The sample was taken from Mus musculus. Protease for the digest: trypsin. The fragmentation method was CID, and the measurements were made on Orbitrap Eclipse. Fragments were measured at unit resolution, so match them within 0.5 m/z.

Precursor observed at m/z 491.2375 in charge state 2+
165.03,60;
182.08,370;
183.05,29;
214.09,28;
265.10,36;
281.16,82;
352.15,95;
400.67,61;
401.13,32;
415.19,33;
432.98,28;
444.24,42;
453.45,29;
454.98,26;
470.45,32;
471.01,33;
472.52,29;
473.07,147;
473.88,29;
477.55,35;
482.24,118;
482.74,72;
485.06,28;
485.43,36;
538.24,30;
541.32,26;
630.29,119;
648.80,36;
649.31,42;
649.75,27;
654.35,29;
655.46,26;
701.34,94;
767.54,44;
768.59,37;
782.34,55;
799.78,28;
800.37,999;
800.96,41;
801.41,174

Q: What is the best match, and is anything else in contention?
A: VEGGTWAVY 99%

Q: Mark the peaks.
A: y1 = 182.08, y2 = 281.16, y3 = 352.15, b5 = 444.24, parent-H2O++ = 482.24, y4 = 538.24, b6 = 630.29, b7 = 701.34, b8-H2O = 782.34, b8 = 800.37

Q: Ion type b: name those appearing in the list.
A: b5, b6, b7 and b8.

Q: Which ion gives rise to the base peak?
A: m/z 800.37 is b8: the first 8 residues (VEGGTWAV), charge 1+.

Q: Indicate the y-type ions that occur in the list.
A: y1, y2, y3 and y4.